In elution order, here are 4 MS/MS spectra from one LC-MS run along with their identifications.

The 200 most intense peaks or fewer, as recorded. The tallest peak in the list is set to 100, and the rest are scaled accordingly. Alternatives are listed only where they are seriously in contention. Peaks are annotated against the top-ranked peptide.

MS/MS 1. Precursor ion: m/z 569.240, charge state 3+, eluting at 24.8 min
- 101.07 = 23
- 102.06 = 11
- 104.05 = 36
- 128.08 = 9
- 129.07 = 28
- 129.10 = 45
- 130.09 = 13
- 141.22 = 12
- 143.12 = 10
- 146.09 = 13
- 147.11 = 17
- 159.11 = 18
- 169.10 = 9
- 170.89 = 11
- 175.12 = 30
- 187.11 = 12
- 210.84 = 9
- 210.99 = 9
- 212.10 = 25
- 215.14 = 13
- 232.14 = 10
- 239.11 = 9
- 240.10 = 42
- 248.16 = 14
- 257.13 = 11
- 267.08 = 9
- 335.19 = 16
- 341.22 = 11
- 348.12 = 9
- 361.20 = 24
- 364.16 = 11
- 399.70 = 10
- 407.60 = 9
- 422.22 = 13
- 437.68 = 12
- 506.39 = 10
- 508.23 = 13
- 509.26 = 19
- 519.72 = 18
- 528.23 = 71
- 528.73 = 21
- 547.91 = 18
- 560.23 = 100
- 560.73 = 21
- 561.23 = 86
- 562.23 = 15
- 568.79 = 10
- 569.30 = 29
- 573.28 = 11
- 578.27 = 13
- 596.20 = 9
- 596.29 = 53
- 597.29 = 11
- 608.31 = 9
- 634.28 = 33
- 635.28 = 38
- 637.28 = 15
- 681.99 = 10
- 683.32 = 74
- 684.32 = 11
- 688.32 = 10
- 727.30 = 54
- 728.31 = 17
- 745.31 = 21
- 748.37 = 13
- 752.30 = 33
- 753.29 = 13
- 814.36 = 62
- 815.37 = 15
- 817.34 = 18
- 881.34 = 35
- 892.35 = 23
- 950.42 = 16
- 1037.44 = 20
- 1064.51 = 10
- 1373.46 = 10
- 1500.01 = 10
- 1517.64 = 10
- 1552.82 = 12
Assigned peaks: y1 +K 147.11, y2 +T 248.16, y3 +S 335.19, y4 +S 422.22, y5 +S 509.26, y6 +S 596.29, y7 +S 683.32, y8 +M 814.36, b7 745.31, b8 +M[Oxidation] 892.35, y1-H2O 129.10, y1-NH3 130.09, y6-H2O 578.27, b7-H2O 727.30, b7-H2O++ 364.16, b8-H2O++ 437.68, prec-CH4SO+++ 547.91, Imm-E 102.06, Imm-M 104.05, y6 iso1 597.29, y7 iso1 684.32, b7-H2O iso1 728.31, y8 iso1 815.37
Top candidate: KEGMDPSM[Oxidation]MSSSSSTK 0.95
Calculated monoisotopic mass: 1704.7005 Da
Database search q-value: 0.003
Residues the ladder does not order: K1-S7

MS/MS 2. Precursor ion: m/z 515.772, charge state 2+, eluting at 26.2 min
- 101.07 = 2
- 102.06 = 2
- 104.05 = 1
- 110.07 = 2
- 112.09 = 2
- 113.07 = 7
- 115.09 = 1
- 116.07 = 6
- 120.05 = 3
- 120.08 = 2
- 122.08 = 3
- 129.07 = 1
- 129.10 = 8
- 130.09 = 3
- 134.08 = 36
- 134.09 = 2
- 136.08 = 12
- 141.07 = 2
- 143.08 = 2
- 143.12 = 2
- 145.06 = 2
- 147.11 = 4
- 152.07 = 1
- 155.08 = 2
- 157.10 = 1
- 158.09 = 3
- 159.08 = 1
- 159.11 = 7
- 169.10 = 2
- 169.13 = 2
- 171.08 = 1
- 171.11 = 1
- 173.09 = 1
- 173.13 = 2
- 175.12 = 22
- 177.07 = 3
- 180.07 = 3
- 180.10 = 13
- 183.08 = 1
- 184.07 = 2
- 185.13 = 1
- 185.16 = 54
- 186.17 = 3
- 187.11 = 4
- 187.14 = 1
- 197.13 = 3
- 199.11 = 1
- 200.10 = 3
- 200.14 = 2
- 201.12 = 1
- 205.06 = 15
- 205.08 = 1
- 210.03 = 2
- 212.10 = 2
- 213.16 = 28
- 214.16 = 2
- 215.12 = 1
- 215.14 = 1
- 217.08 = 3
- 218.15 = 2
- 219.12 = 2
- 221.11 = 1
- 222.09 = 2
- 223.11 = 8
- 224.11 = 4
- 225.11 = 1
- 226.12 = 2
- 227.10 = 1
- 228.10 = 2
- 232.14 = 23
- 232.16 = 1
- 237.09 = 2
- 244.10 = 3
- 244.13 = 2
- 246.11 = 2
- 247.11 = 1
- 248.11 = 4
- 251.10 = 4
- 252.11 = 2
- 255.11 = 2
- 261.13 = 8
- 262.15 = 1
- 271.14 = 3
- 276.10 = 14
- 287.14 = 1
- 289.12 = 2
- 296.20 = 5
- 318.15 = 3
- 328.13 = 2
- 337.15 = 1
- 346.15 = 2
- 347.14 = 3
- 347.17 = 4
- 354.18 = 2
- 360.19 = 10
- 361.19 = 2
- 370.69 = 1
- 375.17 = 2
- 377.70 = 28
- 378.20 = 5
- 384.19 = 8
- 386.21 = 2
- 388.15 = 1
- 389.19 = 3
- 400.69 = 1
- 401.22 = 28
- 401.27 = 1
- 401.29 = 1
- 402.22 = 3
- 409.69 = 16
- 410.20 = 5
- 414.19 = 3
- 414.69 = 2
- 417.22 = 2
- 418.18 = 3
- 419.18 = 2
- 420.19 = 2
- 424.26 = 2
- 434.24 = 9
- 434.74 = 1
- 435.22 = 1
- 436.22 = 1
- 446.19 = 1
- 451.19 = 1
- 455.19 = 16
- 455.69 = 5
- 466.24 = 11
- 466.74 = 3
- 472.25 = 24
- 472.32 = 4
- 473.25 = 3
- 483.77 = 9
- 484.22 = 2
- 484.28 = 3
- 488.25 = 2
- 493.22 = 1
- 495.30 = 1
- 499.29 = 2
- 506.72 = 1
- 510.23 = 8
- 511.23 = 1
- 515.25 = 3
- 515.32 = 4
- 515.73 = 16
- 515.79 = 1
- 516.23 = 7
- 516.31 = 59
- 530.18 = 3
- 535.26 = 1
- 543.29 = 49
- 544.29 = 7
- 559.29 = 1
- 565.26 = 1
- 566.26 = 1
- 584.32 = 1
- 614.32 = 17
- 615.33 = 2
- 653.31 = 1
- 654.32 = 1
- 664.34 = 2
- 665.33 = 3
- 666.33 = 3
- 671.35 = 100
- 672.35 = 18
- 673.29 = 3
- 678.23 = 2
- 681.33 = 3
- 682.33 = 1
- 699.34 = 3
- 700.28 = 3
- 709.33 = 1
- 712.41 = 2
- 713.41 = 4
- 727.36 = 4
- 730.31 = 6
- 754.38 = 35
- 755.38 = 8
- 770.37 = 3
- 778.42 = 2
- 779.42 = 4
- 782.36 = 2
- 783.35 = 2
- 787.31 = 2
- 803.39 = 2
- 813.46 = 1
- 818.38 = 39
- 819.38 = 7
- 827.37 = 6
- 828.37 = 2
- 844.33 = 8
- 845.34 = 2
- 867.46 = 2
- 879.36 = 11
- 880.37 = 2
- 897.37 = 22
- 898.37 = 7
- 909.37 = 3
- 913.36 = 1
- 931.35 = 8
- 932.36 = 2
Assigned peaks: y1 +R 175.12, y3 +PE 401.22, y4 +A 472.25, y5 +A 543.29, y6 +A 614.32, y7 +G 671.35, y8 +M[Oxidation] 818.38, y8++ 409.69, y9++ +L 466.24, b2 +VL 213.16, b3 +M[Oxidation] 360.19, b4 +G 417.22, b5 +A 488.25, b6 +A 559.29, y1-NH3 158.09, y2-NH3 287.14, y3-NH3 384.19, y7-NH3 654.32, y8-CH4SO 754.38, y8-CH4SO++ 377.70, y8-H2O++ 400.69, y9-CH4SO 867.46, y9-CH4SO++ 434.24, b3-CH4SO 296.20, b5-CH4SO 424.26, b6-CH4SO 495.30, a2 185.16, prec-CH4SO++ 483.77, GA-CO internal 101.07, AA-CO internal 115.09, GA internal 129.07, AA internal 143.08, AP internal 169.10, M[Oxidation]G-CO internal 177.07, PE-CO internal 199.11, GAA internal 200.10, M[Oxidation]G internal 205.06, PE internal 227.10, LM[Oxidation] internal 261.13, GAAA internal 271.14, M[Oxidation]GA internal 276.10, LM[Oxidation]G internal 318.15, M[Oxidation]GAA internal 347.14, LM[Oxidation]GA internal 389.19, Imm-E 102.06, Imm-M 104.05, Imm-R-NH3 112.09, a2 iso1 186.17, b2 iso1 214.16, y8-CH4SO++ iso1 378.20, y3 iso1 402.22, y8++ iso1 410.20, y9-CH4SO++ iso1 434.74, y9++ iso1 466.74, y4 iso1 473.25, prec-CH4SO++ iso1 484.28, y5 iso1 544.29, y6 iso1 615.33, y7 iso1 672.35, y8-CH4SO iso1 755.38, y8 iso1 819.38
Top candidate: VLM[Oxidation]GAAAPER 0.99
Calculated monoisotopic mass: 1029.5277 Da
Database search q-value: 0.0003
From protein: DUF7725 domain-containing protein (AXG93_3986s1230, A0A176VQF2)
Residues the ladder does not order: P8-E9

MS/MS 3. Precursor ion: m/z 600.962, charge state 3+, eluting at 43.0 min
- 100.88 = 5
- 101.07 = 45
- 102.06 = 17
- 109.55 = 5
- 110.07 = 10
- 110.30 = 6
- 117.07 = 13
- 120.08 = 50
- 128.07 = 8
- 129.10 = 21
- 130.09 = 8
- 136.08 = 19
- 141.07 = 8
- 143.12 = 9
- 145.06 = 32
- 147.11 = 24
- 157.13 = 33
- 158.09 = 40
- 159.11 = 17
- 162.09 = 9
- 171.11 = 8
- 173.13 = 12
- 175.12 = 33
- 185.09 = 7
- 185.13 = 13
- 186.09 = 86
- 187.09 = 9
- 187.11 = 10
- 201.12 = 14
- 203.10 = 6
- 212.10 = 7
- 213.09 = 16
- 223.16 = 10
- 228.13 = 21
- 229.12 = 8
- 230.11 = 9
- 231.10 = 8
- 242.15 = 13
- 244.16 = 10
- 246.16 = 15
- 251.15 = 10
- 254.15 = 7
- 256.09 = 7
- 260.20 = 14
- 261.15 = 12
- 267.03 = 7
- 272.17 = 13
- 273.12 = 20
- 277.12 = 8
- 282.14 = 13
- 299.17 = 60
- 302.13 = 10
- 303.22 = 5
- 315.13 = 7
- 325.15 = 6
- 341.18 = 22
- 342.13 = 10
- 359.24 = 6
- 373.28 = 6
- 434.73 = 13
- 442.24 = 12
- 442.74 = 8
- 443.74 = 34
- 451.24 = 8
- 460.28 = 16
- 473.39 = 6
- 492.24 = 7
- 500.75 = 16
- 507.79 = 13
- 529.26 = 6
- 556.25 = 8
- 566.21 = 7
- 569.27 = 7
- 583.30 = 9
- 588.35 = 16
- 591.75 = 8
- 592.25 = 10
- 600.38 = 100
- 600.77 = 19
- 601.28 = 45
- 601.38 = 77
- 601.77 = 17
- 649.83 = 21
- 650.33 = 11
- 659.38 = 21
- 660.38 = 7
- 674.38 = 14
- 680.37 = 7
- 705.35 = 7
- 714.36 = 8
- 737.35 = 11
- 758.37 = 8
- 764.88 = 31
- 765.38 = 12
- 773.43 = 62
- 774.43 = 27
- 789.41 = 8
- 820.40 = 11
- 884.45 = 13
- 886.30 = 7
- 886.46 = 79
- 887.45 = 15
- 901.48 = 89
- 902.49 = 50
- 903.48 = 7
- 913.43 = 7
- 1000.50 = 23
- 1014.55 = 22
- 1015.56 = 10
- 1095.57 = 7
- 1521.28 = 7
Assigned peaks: y1 +K 147.11, y2 +R 303.22, y5 +EEL 674.38, y6 +D 789.41, y7 +P 886.46, y7++ 443.74, y8 +N 1000.50, y8++ 500.75, y11++ +ANL 649.83, y12++ +E 714.36, y13++ +T 764.88, b2 +SG 145.06, b3 +Q 273.12, y1-H2O 129.10, y1-NH3 130.09, y7-H2O++ 434.73, y8-NH3++ 492.24, y9-H2O 1095.57, y12-H2O++ 705.35, y14-NH3++ 820.40, b3-NH3 256.09, a2 117.07, TEA internal 302.13, EAN internal 315.13, PDE internal 342.13, Imm-Q 101.07, Imm-E 102.06, y11++ iso1 650.33, y13++ iso1 765.38
Top candidate: SGQTEANLNPDEELRK 0.99
Calculated monoisotopic mass: 1799.8650 Da
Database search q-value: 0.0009
Residues the ladder does not order: S1-G2, A6-L8, E12-L14
Further peaks fit a co-eluting peptide: NAIQNAQTLAR [z=2] - y1 175.12, b2 186.09, y2 246.16, b3 299.17, y3 359.24, y4 460.28, y5 588.35, y6 659.38, y7 773.43, y8 901.48

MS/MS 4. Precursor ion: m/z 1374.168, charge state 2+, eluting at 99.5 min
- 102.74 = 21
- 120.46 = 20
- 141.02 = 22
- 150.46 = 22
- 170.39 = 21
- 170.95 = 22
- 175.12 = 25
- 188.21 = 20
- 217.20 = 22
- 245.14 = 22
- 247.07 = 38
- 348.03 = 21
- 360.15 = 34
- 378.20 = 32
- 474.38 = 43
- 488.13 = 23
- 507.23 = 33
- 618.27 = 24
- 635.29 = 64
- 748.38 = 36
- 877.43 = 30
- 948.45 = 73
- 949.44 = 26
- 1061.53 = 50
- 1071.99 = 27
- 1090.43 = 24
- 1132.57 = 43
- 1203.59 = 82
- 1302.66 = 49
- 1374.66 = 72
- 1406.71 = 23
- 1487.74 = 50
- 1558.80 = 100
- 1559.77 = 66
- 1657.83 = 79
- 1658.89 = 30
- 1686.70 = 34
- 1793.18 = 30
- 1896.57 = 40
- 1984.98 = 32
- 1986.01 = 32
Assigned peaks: y4 378.20, y5 +E 507.23, y6 +Q 635.29, y7 +I 748.38, y8 +E 877.43, y9 +A 948.45, y10 +L 1061.53, y11 +A 1132.57, y12 +A 1203.59, y13 +V 1302.66, y15 +NA 1487.74, y16 +A 1558.80, y17 +V 1657.83, y20 +PMV 1984.98, b2 +DM 247.07, b3 +I 360.15, b10 1090.43, y6-NH3 618.27
Top candidate: DMISDSNPMVVANAVAALAEIQEGSSK 0.90
Calculated monoisotopic mass: 2746.3153 Da
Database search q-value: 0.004
From protein: Beta-adaptin-like protein (AXG93_1200s1350, A0A176WKW5)
Residues the ladder does not order: D1-M2, S4-N7, P8-V10, N13-A14, G24-K27

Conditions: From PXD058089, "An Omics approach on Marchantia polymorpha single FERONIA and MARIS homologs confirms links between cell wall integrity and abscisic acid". Material from Marchantia polymorpha was analysed. Sample details: run type: fraction series; material: thallus with rhizoids; pooled conditions: Tak-1, Tak-2, Mpfer-1, Mpmri-1; extract: strong cation exchange fractionation; fraction: SCX fraction 5. Protease for the digest: trypsin. The mass spectrometer used was Q Exactive Plus, with HCD as the fragmentation method.